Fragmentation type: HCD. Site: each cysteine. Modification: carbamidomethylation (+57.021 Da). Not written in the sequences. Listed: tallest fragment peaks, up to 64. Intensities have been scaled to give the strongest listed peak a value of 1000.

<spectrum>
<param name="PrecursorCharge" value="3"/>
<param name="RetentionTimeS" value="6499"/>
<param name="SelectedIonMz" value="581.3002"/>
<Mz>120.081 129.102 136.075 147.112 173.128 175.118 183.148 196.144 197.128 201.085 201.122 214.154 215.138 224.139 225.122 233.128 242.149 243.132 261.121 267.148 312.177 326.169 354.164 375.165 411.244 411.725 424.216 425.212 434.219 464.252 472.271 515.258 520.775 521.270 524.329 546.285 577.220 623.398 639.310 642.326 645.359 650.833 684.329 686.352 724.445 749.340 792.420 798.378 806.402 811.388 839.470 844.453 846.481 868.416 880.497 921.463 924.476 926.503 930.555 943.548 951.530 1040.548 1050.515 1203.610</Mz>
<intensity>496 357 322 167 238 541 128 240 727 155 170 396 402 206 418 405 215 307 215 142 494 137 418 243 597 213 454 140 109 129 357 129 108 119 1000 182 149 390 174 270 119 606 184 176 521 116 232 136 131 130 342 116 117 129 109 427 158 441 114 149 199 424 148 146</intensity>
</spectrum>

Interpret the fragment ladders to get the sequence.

Precursor record: m/z 581.3002 | charge 3+ | neutral mass 1740.879 Da.

Reading the y ions from the C-terminus, with water plus a proton (19.018) as the start:
y1 175.118: +156.100 = R
y2 312.177: +137.059 = H
y3 411.244: +99.067 = V
y4 524.329: +113.085 = L/I
y5 623.398: +99.069 = V
y6 724.445: +101.047 = T
y7 839.470: +115.025 = D
y8 926.503: +87.033 = S
y9 1040.548: +114.045 = N
y10 1203.610: +163.062 = Y
Step from the last y ion to MH+: 538.28 = a gap, not read here

Reading, N- to C-terminus: [538.28]YNSDTVLVHR (unresolved stretches are given as masses). L stands for leucine or isoleucine, which have the same mass.

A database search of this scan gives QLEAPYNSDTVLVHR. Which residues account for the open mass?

538.28: QLEAP, 538.275 by calculation
The whole peptide comes to 1740.879 Da, against 1740.879 measured.

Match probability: 99%
Interpreted peaks: 136.075 -> immonium Y, 173.128 -> internal TV-CO, 175.118 -> y1, 201.085 -> internal EA, 201.122 -> internal TV, 214.154 -> a2, 215.138 -> internal LE-CO, 224.139 -> b2-H2O, 225.122 -> b2-NH3, 233.128 -> internal PY-CO, 242.149 -> b2, 243.132 -> internal LE, 261.121 -> internal PY, 312.177 -> y2, 354.164 -> b3-NH3, 375.165 -> internal PYN, 411.244 -> y3, 411.725 -> y7-NH3++, 424.216 -> b4-H2O, 520.775 -> y9++, 521.270 -> b5-H2O, 524.329 -> y4, 577.220 -> internal PYNSD, 623.398 -> y5, 642.326 -> y11-NH3++, 650.833 -> y11++, 684.329 -> b6-H2O, 686.352 -> y12++, 724.445 -> y6, 798.378 -> b7-H2O, 839.470 -> y7, 926.503 -> y8, 1040.548 -> y9, 1203.610 -> y10